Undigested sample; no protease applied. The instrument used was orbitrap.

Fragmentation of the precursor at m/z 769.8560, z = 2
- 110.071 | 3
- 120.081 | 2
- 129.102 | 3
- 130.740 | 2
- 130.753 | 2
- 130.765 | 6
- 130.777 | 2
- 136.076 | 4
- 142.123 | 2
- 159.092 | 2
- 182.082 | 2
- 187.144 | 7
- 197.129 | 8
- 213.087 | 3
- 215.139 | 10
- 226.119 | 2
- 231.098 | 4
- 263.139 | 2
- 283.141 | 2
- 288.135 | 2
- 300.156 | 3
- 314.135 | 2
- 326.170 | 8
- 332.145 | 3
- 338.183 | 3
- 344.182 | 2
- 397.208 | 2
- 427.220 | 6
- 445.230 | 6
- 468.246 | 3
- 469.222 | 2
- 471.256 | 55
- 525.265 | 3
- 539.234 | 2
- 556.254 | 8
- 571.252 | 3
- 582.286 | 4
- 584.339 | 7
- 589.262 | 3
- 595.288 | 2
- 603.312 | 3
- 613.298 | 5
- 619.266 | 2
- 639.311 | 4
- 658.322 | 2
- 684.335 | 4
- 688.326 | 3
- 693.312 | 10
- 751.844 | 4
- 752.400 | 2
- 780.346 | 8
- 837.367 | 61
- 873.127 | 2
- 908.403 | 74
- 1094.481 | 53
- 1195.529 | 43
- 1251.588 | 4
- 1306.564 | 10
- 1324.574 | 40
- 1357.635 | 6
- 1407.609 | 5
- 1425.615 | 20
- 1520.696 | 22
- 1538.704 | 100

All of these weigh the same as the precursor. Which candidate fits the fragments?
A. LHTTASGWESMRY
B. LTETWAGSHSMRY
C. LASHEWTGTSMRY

Select B (LTETWAGSHSMRY).

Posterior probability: 99%
Fragment matches: y1 +Y (182.082), y2 +R (338.183), y3 +M (469.222), y4 +S (556.254), y5 +H (693.312), y6 +S (780.346), y7 +G (837.367), y8 +A (908.403), y9 +W (1094.481), y10 +T (1195.529), y11 +E (1324.574), y12 +T (1425.615), b2 +LT (215.139), b3 +E (344.182), b4 +T (445.230), b12 (1357.635), y4-NH3 (539.234), y10-H2O++ (589.262), y11-H2O (1306.564), y12-H2O (1407.609), b2-H2O (197.129), b3-H2O (326.170), b4-H2O (427.220), b5-H2O (613.298), b6-H2O (684.335), a2 (187.144), precursor (1538.704), int(TE-H2O) (213.087), int(TE) (231.098), int(TW) (288.135), int(TET-H2O) (314.135), int(TET) (332.145), imm(H) (110.071), imm(Y) (136.076), imm(W) (159.092)